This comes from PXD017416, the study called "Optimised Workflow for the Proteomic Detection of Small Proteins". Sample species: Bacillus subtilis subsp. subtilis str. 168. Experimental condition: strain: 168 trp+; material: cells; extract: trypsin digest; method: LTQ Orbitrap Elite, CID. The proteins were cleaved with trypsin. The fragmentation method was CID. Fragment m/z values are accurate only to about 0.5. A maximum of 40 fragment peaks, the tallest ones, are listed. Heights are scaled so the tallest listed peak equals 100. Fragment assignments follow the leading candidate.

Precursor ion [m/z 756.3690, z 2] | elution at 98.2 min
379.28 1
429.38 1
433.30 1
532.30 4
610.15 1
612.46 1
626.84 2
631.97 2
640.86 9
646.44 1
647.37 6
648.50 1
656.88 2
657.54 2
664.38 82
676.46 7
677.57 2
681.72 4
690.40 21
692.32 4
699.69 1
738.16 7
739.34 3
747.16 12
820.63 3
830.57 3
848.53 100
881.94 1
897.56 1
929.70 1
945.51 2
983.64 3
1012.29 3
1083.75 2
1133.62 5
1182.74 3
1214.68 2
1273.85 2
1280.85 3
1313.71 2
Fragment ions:
y3 +FVN: 379.28
y6 +PGM: 664.38
b6: 692.32
b8 +GV: 848.53
b9 +P: 945.51
b11 +GM: 1133.62
b12 +F: 1280.85
b12^2: 640.86
b13^2 +V: 690.40
y6-17: 647.37
b8-18: 830.57
parent-18^2: 747.16
y6-17+i: 648.50
Proposed peptide: THPDLQGVPGMFVN (confidence 99%)
Calculated mass: 1510.7238 Da
Precursor mass error: -0.3 ppm
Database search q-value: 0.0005
From protein: Surfactin synthase subunit 2 (srfAB, Q04747)
Location: 1318-1331
Residues the ladder does not order: T1-Q6, G7-V8, G10-M11